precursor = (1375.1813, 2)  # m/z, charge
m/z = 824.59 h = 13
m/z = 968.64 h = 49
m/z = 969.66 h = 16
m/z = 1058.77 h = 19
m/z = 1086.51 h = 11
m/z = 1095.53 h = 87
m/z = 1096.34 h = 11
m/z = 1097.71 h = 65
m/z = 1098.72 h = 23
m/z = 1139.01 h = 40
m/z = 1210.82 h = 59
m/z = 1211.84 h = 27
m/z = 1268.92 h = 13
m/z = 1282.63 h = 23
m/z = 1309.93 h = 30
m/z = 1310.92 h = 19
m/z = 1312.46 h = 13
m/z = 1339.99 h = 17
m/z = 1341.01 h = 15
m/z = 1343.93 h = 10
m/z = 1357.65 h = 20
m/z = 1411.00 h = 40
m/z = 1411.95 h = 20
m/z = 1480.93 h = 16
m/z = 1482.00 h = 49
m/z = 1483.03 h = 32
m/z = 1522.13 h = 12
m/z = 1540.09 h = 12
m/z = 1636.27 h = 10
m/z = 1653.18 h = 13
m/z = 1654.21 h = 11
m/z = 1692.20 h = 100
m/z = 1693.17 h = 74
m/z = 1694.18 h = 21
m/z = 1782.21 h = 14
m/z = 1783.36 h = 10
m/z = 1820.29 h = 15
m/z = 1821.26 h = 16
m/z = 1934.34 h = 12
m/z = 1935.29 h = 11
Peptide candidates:
  SVSSLSPASNQPIATVIEGSLEDYER (90%)
Chemical formula: C117H189N31O45; Calculated mass: 2748.3454 Da; Precursor mass error: +1.0 ppm; Order taken from the database: S1-L5, P7-S9, P12-I13, G19-S20, L21-R26
Peak assignments:
824.59	y6
968.64	y8
1097.71	y9
1210.82	y10
1309.93	y11
1411.00	y12
1482.00	y13
1692.20	y15
1820.29	y16
1934.34	y17
1095.53	y20^2
1139.01	y21^2
1058.77	b11
1268.92	b13
1339.99	b14
1540.09	b16
1653.18	b17
1782.21	b18
1086.51	y20-H2O^2
1522.13	b16-H2O
969.66	y8+i
1098.72	y9+i
1211.84	y10+i
1310.92	y11+i
1341.01	b14+i
1411.95	y12+i
1483.03	y13+i
1654.21	b17+i
1693.17	y15+i
1783.36	b18+i
1821.26	y16+i
1935.29	y17+i

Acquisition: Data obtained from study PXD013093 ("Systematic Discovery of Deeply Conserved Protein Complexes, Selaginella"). Species of origin: Selaginella moellendorffii. The sample: run type: fraction series; material: green tissue; extract: native protein extract, size exclusion chromatography; fraction: SEC fraction 20. Cleaved with trypsin. Measured on Orbitrap Fusion Lumos. Expect fragment mass errors of up to 0.5 m/z.